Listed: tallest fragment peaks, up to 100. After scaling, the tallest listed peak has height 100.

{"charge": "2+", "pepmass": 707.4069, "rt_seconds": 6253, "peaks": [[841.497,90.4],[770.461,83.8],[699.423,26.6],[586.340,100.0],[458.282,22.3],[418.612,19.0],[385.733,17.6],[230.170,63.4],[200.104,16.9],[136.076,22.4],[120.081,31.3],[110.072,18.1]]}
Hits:
- (+229.16)-VEQIAAIAQEL, secure
PTMs: a TMT 6/10/11-plex tag on the N-terminus; Theoretical neutral mass: 1412.8078 Da; Precursor mass error: -6.0 ppm; Matched intensity: 79%; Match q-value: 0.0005; Measured neutral mass: 1412.799 Da; Order taken from the database: V1-E2, I7-L11
Ion assignments: 200.104: AQ internal, 230.170: intact tag, 458.282: b2, 586.340: b3, 699.423: b4, 770.461: b5, 841.497: b6

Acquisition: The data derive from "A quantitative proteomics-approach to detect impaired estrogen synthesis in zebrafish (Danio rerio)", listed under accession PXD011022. organism=Danio rerio. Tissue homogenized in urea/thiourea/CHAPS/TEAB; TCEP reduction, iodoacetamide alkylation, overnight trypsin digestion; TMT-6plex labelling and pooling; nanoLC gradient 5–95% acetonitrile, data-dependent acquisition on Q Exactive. The sample: material: liver; time: 21 days exposure. The proteins had been digested by trypsin. Instrument of acquisition: Q Exactive.